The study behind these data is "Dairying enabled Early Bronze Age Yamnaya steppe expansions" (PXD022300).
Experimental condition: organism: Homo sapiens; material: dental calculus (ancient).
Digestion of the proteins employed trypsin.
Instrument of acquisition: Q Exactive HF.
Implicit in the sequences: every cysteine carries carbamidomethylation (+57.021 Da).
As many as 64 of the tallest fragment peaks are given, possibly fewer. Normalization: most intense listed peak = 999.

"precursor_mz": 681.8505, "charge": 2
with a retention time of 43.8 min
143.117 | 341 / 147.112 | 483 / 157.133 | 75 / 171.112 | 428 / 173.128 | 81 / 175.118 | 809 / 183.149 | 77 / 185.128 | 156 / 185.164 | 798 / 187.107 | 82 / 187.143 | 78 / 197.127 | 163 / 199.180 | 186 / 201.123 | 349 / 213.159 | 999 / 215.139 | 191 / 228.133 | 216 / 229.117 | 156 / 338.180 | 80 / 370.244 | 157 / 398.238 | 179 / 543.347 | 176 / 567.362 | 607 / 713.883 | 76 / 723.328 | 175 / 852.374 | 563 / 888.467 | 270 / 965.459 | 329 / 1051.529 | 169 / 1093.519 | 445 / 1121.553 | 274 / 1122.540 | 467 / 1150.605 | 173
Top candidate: GLVGAIEAADAM(+15.99)TK - good
Chemical formula: C57H99N15O21S | Theoretical neutral mass: 1361.6861 Da | Error: +0.3 ppm | Cleavages seen: 6 of 13 | Observed mass: 1361.686 Da | Stretches of unproven order: G1-L2, G4-A5, A8-T13
Ions assigned: y8+ = 852.37, y1+ = 147.11, y11+ = 1093.52, b2+ = 171.11, a2+ = 143.12, y9+ = 965.46, internal VGA = 228.13, b5+ = 398.24, y7+ = 723.33, a5+ = 370.24